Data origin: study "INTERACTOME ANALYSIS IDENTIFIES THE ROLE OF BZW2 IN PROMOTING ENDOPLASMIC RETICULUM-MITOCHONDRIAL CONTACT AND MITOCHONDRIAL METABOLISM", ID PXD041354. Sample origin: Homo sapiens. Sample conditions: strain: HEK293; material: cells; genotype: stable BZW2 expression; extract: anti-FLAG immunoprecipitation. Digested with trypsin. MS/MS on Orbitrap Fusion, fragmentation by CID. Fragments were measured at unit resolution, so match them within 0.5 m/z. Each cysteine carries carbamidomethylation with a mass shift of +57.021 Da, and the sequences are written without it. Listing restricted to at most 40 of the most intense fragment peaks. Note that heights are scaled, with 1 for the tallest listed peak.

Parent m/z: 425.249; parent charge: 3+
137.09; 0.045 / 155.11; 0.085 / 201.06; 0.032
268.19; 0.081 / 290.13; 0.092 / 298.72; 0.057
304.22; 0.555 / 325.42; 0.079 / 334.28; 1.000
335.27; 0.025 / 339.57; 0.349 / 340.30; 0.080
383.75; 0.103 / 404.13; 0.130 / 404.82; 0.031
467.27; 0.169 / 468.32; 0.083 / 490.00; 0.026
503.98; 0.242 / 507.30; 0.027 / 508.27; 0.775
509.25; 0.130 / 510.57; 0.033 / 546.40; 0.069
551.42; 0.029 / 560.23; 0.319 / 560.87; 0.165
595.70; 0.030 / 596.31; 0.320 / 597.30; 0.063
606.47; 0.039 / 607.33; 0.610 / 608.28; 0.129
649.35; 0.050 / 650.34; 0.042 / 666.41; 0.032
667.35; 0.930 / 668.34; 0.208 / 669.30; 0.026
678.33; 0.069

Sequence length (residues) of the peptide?
Its length is 11 residues.

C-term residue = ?
Lysine (K).

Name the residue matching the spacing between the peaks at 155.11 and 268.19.
The match is leucine or isoleucine (L/I): gap 113.08, residue mass 113.08.

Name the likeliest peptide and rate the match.
K[Label:13C(6)15N(2)]EELVAEQALK[Label:13C(6)15N(2)]
Reliability: 90%
Other candidates: K[Label:13C(6)15N(2)]EELVAEQAIK[Label:13C(6)15N(2)], probability 10%

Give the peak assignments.
y1-H2O (137.09); y1 (155.11); y2 (268.19); y5-NH3++ or y5-H2O++ (290.13); y5++ (298.72); b5++ (304.22); y6++ (334.28); b6++ (339.57); y7++ (383.75); b7++ (404.13); y4 (467.27); b9++ (503.98); b4 (508.27); b4 iso1 (509.25); b10-H2O++ (551.42); b10++ (560.23); y5 (596.31); y5 iso1 (597.30); b5 (607.33); b5 iso1 (608.28); y6-H2O (649.35); y6 (667.35); y6 iso1 (668.34); b6 (678.33)

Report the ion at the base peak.
For m/z 334.28, the assignment is y6++: the last 6 residues (AEQALK), charge 2+.

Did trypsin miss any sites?
Count: 0.